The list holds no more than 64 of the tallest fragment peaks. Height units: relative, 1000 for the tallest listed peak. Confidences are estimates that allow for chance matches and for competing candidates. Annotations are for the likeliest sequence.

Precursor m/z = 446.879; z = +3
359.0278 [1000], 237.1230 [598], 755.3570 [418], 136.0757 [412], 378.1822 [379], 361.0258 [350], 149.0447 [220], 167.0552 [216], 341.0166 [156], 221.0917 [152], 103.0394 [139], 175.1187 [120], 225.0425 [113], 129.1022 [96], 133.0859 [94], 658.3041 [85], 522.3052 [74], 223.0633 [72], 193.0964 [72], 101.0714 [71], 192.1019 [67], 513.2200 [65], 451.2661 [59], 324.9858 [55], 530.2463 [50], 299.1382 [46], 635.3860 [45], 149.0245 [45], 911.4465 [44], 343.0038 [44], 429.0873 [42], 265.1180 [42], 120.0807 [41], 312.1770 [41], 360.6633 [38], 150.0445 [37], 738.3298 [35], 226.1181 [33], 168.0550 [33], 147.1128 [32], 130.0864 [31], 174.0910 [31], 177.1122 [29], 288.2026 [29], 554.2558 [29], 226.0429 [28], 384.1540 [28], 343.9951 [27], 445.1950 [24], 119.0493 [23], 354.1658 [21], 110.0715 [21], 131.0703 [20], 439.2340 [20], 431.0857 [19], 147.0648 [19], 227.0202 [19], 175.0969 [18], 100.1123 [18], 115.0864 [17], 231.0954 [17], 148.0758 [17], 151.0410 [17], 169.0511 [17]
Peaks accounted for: y1+ +R = 175.1187; y2+ +H = 312.1770; y3+ +W[Dioxidation] = 530.2463; y4+ +Q = 658.3041; y5+ +P = 755.3570; y5++ = 378.1822; y7+ +GV = 911.4465; b2+ +TY = 265.1180; y3-NH3+ = 513.2200; y5-NH3+ = 738.3298; a2+ = 237.1230; int YYG = 384.1540; immonium Q = 101.0714; immonium H = 110.0715; immonium Y = 136.0757
Call: TYYGVPQW[Dioxidation]HR
Probability correct: 0.90
Explained intensity: 38%
Bond coverage: 7 of 9
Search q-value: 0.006
From protein: Larval serum protein 2 (Lsp2, Q24388)
Position in protein: 301-310
Species: Drosophila melanogaster
Precursor neutral mass: 1337.615 Da
Stretches of unproven order: T1-Y2, G4-V5

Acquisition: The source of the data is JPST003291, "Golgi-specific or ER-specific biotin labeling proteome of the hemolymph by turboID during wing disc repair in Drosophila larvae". This one is from Drosophila melanogaster. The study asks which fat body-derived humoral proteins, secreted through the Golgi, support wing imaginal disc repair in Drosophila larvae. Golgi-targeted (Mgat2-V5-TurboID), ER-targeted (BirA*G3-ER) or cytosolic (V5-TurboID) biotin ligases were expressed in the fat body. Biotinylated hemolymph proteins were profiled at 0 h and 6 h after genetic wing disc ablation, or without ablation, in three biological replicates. Recorded for this sample: material: larval hemolymph; genotype: fat body Mgat2-V5-TurboID (Golgi-targeted); treatment: wing disc ablation. Proteins were proteolysed with trypsin. Instrument used: Q Exactive. Fragmentation used: HCD.